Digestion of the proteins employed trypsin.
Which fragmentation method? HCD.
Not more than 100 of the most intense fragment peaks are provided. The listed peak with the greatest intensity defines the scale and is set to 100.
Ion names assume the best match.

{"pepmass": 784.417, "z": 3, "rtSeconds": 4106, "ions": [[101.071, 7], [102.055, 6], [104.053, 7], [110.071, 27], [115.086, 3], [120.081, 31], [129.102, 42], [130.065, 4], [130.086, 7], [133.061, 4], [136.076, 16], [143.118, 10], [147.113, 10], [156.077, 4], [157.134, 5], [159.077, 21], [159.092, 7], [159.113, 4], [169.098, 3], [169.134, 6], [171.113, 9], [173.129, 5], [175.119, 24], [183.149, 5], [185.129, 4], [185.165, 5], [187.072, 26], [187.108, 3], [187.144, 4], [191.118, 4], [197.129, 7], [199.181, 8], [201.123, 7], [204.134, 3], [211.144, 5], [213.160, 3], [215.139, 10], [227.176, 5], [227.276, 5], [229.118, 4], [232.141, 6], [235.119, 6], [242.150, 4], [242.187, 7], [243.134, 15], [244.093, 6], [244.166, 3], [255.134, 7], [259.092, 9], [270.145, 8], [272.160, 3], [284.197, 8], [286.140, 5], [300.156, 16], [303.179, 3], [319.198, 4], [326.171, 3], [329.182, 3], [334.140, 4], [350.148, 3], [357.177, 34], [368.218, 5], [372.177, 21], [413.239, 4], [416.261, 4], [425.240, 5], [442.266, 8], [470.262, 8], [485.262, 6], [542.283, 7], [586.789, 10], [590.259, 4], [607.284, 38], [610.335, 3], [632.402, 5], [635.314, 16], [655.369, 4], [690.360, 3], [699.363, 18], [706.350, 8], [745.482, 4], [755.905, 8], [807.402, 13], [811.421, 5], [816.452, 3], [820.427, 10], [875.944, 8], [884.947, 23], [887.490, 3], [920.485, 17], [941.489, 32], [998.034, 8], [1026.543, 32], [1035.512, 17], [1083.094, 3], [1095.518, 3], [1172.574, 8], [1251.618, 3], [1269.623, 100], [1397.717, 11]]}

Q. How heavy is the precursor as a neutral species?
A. 2350.229 Da, which is the difference m/z − 1.00728 multiplied by 3.

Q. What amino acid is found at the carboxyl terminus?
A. It is arginine (R).

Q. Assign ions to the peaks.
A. {"Imm-E": 102.055, "Imm-H": 110.071, "Imm-Y": 136.076, "int LG-CO": 143.118, "int AL-CO": 157.134, "a2": 159.077, "int VP-CO": 169.134, "int LG": 171.113, "int TV-CO": 173.129, "y1": 175.119, "int AL": 185.129, "b2": 187.072, "int LT-CO": 187.144, "int VP": 197.129, "int LL-CO": 199.181, "int TV": 201.123, "int LT": 215.139, "int LL": 227.176, "int DL": 229.118, "int PH": 235.119, "int ALG": 242.150, "int IK": 242.187, "int LE": 243.134, "int EE": 259.092, "a3": 272.160, "int LGL": 284.197, "b3": 300.156, "a4": 329.182, "int PHD": 350.148, "b4": 357.177, "int LEE": 372.177, "int GLLE": 413.239, "a5": 442.266, "b5": 470.262, "int LLEE": 485.262, "y10 2+": 586.789, "y5-NH3": 590.259, "y5": 607.284, "y11 2+": 635.314, "y12-H2O 2+": 690.360, "y12 2+": 699.363, "y6": 706.350, "y13 2+": 755.905, "y7": 807.402, "y14-H2O 2+": 811.421, "y14 2+": 820.427, "y15-H2O 2+": 875.944, "y15 2+": 884.947, "y8": 920.485, "y16 2+": 941.489, "y17 2+": 998.034, "y18 2+": 1026.543, "y9": 1035.512, "y19 2+": 1083.094, "y10": 1172.574, "y11-H2O": 1251.618, "y11": 1269.623, "y12": 1397.717}

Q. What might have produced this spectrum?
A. DALGLLEEIKPHDLTVPYGDR
Probability correct: 99%

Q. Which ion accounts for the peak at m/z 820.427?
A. The signal at m/z 820.427 corresponds to y14 2+, namely the last 14 residues (EIKPHDLTVPYGDR), charge 2+.

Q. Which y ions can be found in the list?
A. y1, y5, y6, y7, y8, y9, y10, y11, y12, y13, y14, y15, y16, y17, y18 and y19.

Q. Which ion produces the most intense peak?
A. You are looking at y11 at m/z 1269.623, which corresponds to the last 11 residues (PHDLTVPYGDR), charge 1+.